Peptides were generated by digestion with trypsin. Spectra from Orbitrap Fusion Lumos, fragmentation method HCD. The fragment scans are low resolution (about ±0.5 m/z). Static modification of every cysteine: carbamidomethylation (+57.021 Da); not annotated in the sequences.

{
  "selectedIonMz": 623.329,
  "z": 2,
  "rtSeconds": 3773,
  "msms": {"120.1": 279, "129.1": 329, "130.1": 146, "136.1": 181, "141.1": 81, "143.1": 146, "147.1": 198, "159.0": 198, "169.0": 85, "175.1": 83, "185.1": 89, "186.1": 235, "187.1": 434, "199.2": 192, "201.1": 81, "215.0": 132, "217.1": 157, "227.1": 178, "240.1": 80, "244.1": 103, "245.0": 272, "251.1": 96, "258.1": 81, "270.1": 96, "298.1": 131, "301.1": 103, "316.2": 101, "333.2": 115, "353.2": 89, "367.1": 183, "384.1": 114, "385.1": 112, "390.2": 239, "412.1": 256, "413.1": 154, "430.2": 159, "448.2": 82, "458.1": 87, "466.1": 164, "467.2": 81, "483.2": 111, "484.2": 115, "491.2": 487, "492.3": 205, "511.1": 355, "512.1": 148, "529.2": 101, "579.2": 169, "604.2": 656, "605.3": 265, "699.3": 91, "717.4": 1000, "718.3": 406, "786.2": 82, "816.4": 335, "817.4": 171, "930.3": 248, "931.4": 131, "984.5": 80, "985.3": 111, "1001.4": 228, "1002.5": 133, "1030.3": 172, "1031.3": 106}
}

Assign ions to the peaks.
129.1 is y1-18, 147.1 is y1, 159.0 is W immonium, 217.1 is a2, 227.1 is b2-18, 245.0 is b2, 298.1 is b3-18, 316.2 is y2-17 or b3, 333.2 is y2, 390.2 is y3, 412.1 is b4-18, 430.2 is b4, 491.2 is y4, 492.3 is y4 iso1, 511.1 is b5-18, 529.2 is b5, 604.2 is y5, 605.3 is y5 iso1, 717.4 is y6, 718.3 is y6 iso1, 816.4 is y7, 817.4 is y7 iso1, 930.3 is y8, 931.4 is y8 iso1, 984.5 is y9-17, 1001.4 is y9, 1002.5 is y9 iso1

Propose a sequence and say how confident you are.
EDANVIITGWK
Estimated confidence: 99%
Competing matches: none